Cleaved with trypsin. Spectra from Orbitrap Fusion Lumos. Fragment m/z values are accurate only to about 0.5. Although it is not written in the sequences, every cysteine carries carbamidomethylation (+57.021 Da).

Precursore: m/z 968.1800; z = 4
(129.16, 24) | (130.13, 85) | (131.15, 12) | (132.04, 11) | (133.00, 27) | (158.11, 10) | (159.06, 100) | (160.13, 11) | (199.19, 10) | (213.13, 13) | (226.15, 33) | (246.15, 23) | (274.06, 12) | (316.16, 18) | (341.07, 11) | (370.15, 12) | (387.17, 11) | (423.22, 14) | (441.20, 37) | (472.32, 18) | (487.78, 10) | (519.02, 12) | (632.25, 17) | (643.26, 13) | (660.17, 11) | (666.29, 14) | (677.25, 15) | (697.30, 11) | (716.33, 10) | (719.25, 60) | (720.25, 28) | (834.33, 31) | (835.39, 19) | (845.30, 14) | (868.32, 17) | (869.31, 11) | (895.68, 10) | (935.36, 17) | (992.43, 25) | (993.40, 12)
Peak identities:
y1 132.04
y3 316.16
b4-H2O 370.15
b8++ 423.22
b5-H2O 441.20
y4 472.32
y5 632.25
b7 716.33
y6 719.25
y6 isotope 720.25
y7 834.33
y7 isotope 835.39
b8 845.30
y8 935.36
y9 992.43
y9 isotope 993.40
Peptide: GTQTAKEEMEMDPKPDLDSDSWCLLGTDSCRPSL [0.90]
Modifications: only the fixed ones
Elemental formula: C159H253N43O61S4
Explained intensity: 40%
Bonds covered: 10 of 33
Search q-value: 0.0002
Observed mass: 3868.691 Da
Stretches of unproven order: G1-E7, M9-L25, P32-S33